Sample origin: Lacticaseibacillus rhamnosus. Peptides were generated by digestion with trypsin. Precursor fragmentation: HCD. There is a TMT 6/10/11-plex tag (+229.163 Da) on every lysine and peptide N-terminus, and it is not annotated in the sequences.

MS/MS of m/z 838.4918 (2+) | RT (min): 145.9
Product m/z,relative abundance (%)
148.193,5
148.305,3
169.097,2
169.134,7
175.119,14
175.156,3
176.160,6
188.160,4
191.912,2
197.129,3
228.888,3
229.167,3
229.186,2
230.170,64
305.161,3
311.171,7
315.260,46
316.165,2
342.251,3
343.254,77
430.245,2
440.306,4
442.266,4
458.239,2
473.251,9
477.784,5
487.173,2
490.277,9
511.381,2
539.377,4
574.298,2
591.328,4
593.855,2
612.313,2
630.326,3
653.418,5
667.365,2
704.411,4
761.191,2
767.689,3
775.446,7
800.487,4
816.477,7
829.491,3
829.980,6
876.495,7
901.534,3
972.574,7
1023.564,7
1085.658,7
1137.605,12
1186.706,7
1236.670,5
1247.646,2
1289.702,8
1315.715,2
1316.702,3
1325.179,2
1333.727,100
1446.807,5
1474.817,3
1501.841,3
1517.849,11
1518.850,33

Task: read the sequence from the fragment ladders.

A precursor at m/z 838.4918 with charge 2+ means a neutral mass of 1674.969 Da.

We read the y series from the C-terminus, starting from water plus a proton (19.018):
y1 175.119: +156.101 = R
y 490.277: +315.158 = a gap that this step does not resolve
y 591.328: +101.051 = T
y 704.411: +113.083 = L/I
y 775.446: +71.035 = A
y 876.495: +101.049 = T
y 1023.564: +147.069 = F
y 1137.605: +114.041 = N
y 1236.670: +99.065 = V
y 1333.727: +97.057 = P
MH+ minus the last y ion: 342.25 = L/I with the terminal +229.16

In the b series, reading runs from the N-terminus and begins at a proton (1.007):
b1 343.254: +342.247 = L/I with the terminal +229.16
b2 440.306: +97.052 = P
b3 539.377: +99.071 = V
b4 653.418: +114.041 = N
b5 800.487: +147.069 = F
b6 901.534: +101.047 = T
b7 972.574: +71.040 = A
b8 1085.658: +113.084 = L/I
b9 1186.706: +101.048 = T

So far the sequence reads LPVNFTALT[gap 315.158]R, with masses in place of the unread parts. Each L may be isoleucine.

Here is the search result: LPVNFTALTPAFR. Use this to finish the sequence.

315.158 Da is PAF, whose residues add up to 315.158.
The whole peptide comes to 1674.966 Da, against 1674.969 measured.

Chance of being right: 0.99
Fragment assignments: 1333.727 [y12], 343.254 [b1], 230.170 [tag ion], 315.260 [a1], 175.119 [y1], 1137.605 [y10], 473.251 [y4-NH3], 490.277 [y4], 1186.706 [b9], 876.495 [y8], 775.446 [y7], 311.171 [internal PVN], 169.134 [internal PV-CO], 1085.658 [b8], 1023.564 [y9], 972.574 [b7], 829.980 [parent-NH3(2+)], 1236.670 [y11], 653.418 [b4], 591.328 [y5], 539.377 [b3], 704.411 [y6], 800.487 [b5], 440.306 [b2], 829.491 [parent-H2O(2+)], 197.129 [internal PV], 1316.702 [y12-NH3], 901.534 [b6], 305.161 [y2-NH3], 630.326 [internal PVNFTA], 511.381 [a3], 316.165 [internal PAF], 458.239 [internal PVNF], 1315.715 [y12-H2O], 574.298 [y5-NH3], 169.097 [internal PA], 667.365 [y12(2+)]